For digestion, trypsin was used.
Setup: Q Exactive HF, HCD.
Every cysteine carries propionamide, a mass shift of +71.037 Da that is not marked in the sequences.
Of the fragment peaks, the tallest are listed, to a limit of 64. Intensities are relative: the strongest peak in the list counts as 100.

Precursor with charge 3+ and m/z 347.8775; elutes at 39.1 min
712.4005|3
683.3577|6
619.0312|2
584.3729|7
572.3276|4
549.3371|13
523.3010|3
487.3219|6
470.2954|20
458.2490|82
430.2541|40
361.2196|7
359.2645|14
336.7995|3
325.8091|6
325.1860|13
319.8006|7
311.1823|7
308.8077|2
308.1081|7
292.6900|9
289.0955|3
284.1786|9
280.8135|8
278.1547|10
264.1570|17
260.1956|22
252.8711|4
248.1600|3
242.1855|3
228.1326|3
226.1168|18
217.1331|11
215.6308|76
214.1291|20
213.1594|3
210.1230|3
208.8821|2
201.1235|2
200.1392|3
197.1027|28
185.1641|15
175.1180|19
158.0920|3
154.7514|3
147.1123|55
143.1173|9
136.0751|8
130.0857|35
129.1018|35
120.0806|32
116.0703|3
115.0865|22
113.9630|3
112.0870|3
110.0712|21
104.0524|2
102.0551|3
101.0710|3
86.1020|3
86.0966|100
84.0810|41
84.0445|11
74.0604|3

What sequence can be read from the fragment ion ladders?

The precursor m/z of 347.8775 at charge 3+ translates to a neutral mass of 1040.611 Da.

y ions, from the C-terminus, starting at water plus a proton (19.018):
y1 147.1123: +128.0945 = K
y2 260.1956: +113.0833 = L/I
y3 359.2645: +99.0689 = V
y4 487.3219: +128.0574 = Q
y5 584.3729: +97.0510 = P
Last y ion to whole peptide (MH+): 457.25 = an unresolved gap

b series, reading in from the N-terminus, initial value a proton (1.007):
b2 214.1291: +213.1218 = a mass that would fit G + R, or N + V
b3 311.1823: +97.0532 = P
b4 458.2490: +147.0667 = F
b6 683.3577: +225.1087 = a mass that would fit P + Q
From the last b ion up to MH+ less water: 340.25 = an unresolved gap

These steps get as far as (213.1218 Da)PFPQVLK, leaving the gaps open. Any L could be I.

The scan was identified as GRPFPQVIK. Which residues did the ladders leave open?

GR accounts for the 213.1218 gap (calc. 213.123).
Whole peptide: calculated 1040.613 Da, measured 1040.611.

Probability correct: 0.99
Labelled peaks:
- imm L/I, 86.0966
- b4, 458.2490
- y1, 147.1123
- imm K-NH3, 84.0810
- a4, 430.2541
- y1-H2O, 129.1018
- y1-NH3, 130.0857
- imm F, 120.0806
- b2-NH3, 197.1027
- y2, 260.1956
- y4-NH3, 470.2954
- b2, 214.1291
- internal PQ, 226.1168
- internal VI-CO, 185.1641
- y3, 359.2645
- internal PQV, 325.1860
- imm Q-NH3, 84.0445
- b5++, 278.1547
- y5-NH3++, 284.1786
- y5++, 292.6900
- b3, 311.1823
- y5, 584.3729
- y4, 487.3219
- b6, 683.3577
- imm R-NH3, 112.0870
- imm Q, 101.0710
- internal QV-CO, 200.1392
- y1++, 74.0604
- internal QV, 228.1326
- y2-H2O, 242.1855
- internal VI, 213.1594